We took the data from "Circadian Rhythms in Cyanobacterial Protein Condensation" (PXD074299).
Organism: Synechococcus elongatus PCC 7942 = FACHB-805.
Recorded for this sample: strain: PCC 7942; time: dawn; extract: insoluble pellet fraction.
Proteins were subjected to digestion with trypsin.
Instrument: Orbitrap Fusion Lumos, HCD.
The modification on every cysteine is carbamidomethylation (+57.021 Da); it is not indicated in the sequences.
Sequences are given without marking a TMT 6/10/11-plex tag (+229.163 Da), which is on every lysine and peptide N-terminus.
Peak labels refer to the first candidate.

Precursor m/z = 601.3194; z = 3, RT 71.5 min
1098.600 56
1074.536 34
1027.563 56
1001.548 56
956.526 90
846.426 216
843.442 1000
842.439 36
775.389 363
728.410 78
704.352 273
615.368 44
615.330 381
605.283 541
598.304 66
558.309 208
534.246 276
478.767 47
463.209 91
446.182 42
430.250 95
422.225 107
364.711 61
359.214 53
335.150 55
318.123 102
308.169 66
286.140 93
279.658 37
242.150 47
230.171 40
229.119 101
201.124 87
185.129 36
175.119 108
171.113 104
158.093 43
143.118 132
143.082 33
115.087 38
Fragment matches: 115.087 int. AA-CO; 143.082 int. AA; 143.118 int. GL-CO; 158.093 y1-NH3; 171.113 int. GL; 175.119 y1; 185.129 int. LA; 201.124 int. LD-CO; 229.119 int. LD; 230.171 intact tag; 242.150 int. AAV; 286.140 int. GLD; 318.123 y2-NH3; 335.150 y2; 359.214 b1; 430.250 b2; 446.182 y3-NH3; 463.209 y3; 534.246 y4; 558.309 b3; 598.304 b4-NH3; 605.283 y5; 615.330 b4; 704.352 y6; 728.410 b5; 775.389 y7; 843.442 b6; 846.426 y8; 956.526 b7; 1027.563 b8; 1074.536 y10; 1098.600 b9
Match: EAQGLDLAAVAAQCR - near certain, 99%
Mods: only the fixed ones; Calculated monoisotopic mass: 1800.9355 Da; Share of listed intensity explained: 92%; From protein: Transcriptional regulator, XRE family (Synpcc7942_1056, Q31PD3); Protein positions: 23-37; Order not shown by the fragments: none